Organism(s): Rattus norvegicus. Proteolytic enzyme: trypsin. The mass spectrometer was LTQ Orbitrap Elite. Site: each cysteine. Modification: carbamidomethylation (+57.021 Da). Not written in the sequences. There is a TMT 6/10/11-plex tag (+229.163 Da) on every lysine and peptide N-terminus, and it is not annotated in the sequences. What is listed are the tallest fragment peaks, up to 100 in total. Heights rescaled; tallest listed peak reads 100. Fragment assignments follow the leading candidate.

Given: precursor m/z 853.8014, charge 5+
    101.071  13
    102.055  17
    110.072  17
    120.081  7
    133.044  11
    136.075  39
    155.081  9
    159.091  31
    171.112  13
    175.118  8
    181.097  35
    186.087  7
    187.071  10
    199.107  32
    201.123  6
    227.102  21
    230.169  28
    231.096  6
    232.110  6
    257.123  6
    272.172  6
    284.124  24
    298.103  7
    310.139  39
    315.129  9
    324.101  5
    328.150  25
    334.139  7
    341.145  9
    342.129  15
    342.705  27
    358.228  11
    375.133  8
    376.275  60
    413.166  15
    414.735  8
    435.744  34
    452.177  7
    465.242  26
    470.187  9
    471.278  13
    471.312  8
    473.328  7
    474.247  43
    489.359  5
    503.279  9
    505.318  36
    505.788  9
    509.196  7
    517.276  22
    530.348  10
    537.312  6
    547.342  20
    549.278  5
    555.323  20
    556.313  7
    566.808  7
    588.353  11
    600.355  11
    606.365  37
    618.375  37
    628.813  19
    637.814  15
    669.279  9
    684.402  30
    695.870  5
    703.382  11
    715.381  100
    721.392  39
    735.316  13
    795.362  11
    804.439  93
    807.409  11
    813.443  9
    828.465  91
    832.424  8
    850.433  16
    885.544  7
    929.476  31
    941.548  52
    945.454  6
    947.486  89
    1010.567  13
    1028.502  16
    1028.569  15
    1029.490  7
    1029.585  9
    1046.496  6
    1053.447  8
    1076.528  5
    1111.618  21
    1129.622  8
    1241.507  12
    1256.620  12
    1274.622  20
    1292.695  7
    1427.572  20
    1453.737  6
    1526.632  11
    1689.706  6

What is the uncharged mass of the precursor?
4263.971 Da; that is (m/z − 1.00728) times 5.

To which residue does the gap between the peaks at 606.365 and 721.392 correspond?
A gap of 115.027 fits aspartate (D), residue mass 115.027.

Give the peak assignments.
376.275 [y1] | 505.318 [y2] | 606.365 [y3] | 721.392 [y4] | 850.433 [y5] | 947.486 [y6] | 474.247 [y6++] | 1076.528 [y7] | 1274.622 [y9] | 637.814 [y9++] | 358.228 [b1] | 471.312 [b2] | 600.355 [b3] | 715.381 [b4] | 828.465 [b5] | 941.548 [b6] | 1129.622 [b8] | 1292.695 [b9] | 588.353 [y3-H2O] | 703.382 [y4-H2O] | 832.424 [y5-H2O] | 929.476 [y6-H2O] | 465.242 [y6-H2O++] | 1256.620 [y9-H2O] | 628.813 [y9-H2O++] | 1010.567 [b7-H2O] | 1111.618 [b8-H2O] | 155.081 [int GP] | 171.112 [int PT-CO] | 181.097 [int PT-H2O] | 186.087 [int QG] | 187.071 [int GE] | 199.107 [int PT] | 201.123 [int LS] | 227.102 [int EP] | 231.096 [int TE] | 257.123 [int GAQ] | 284.124 [int PGE] | 310.139 [int EPT-H2O] | 315.129 [int QGE] | 324.101 [int YC] | 328.150 [int EPT] | 341.145 [int GPGE] | 342.129 [int PED] | 375.133 [int CVD] | 413.166 [int PGEE] | 470.187 [int PGEEG] | 101.071 [imm Q] | 102.055 [imm E] | 133.044 [imm C(cam)] | 136.075 [imm Y] | 230.169 [tag ion]

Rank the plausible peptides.
QLEDILSTYCVDNNQGGPGEEGAQGEPTEPEDTEK (prob. 99%)